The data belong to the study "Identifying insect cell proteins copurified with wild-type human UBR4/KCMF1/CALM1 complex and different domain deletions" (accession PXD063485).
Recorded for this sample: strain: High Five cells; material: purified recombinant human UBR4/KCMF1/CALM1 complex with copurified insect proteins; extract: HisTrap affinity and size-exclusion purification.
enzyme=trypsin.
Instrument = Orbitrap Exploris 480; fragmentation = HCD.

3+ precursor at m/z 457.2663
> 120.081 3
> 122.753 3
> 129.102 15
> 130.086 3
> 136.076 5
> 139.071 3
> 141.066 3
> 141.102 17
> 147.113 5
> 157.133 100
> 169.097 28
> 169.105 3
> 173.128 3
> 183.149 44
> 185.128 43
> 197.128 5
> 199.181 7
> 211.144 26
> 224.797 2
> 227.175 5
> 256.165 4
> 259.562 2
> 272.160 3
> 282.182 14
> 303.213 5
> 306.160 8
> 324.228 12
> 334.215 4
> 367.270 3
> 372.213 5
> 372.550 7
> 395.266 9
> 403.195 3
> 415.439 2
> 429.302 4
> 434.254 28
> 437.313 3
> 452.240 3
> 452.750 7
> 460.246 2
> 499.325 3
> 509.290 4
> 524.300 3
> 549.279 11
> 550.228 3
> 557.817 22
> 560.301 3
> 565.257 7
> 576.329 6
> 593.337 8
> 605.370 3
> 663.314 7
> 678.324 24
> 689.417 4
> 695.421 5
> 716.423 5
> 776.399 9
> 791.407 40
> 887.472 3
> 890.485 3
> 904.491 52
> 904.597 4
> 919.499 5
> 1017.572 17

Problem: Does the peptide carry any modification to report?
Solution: No modification to report.

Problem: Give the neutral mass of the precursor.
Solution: Take the m/z, subtract 1.00728, multiply what remains by 3, and you get 1368.777 Da.

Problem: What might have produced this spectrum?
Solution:
  AIAPILLEDMRK, very high, 99%

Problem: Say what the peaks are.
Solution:
m/z 157.13: a2
m/z 904.49: y7
m/z 183.15: int(PI-28)
m/z 185.13: b2
m/z 791.41: y6
m/z 434.25: y3
m/z 169.10: int(AP)
m/z 211.14: int(PI)
m/z 678.32: y5
m/z 557.82: y9^2
m/z 1017.57: y8
m/z 141.10: int(AP-28)
m/z 129.10: y1-18
m/z 282.18: int(IAP)
m/z 324.23: int(PIL)
m/z 549.28: y4
m/z 395.27: int(IAPI)
m/z 593.34: y10^2
m/z 452.75: y7^2
m/z 372.55: y9^3 13C
m/z 199.18: int(IL-28)
m/z 227.18: int(IL)
m/z 147.11: y1
m/z 372.21: y9^3
m/z 303.21: y2
m/z 509.29: y8^2
m/z 256.17: b3
m/z 130.09: y1-17
m/z 437.31: int(PILL)
m/z 887.47: y7-17